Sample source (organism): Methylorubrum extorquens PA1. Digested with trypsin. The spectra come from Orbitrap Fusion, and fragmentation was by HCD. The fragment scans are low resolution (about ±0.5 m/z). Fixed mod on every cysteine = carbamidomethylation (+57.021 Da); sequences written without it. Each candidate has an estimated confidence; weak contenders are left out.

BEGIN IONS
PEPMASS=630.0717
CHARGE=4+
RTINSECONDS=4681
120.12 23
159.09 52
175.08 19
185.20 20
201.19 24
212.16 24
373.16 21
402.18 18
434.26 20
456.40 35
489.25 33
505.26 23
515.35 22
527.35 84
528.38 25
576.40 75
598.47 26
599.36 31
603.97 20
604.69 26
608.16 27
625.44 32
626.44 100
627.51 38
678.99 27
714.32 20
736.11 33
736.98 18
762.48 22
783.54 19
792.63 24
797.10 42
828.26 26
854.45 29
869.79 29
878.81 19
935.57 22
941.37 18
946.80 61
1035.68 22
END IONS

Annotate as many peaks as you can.
120.12: immonium F
159.09: immonium W
175.08: y1
402.18: y3
434.26: y11^3+
456.40: b4
489.25: y4
527.35: b5
528.38: b5 iso1
576.40: y5
598.47: a6
599.36: y15^3+
626.44: b6
627.51: b6 iso1
736.11: b13^2+
762.48: y6
783.54: b14-H2O^2+
792.63: b14^2+
828.26: b15^2+
878.81: b16^2+
946.80: y16^2+

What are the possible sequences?
RADLAVPNAYFHDLATWSSINR
Posterior probability: 99%

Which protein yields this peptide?
Hsp70 family protein (KEC54_01130, A0AAX3WI03), residues 240 to 261 (other genes whose proteins hold it: 2).

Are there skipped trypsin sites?
Yes, 1; the enzyme did not cut after R1.

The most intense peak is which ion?
The ion observed at m/z 626.44 is b6. It represents the first 6 residues (RADLAV), charge 1+.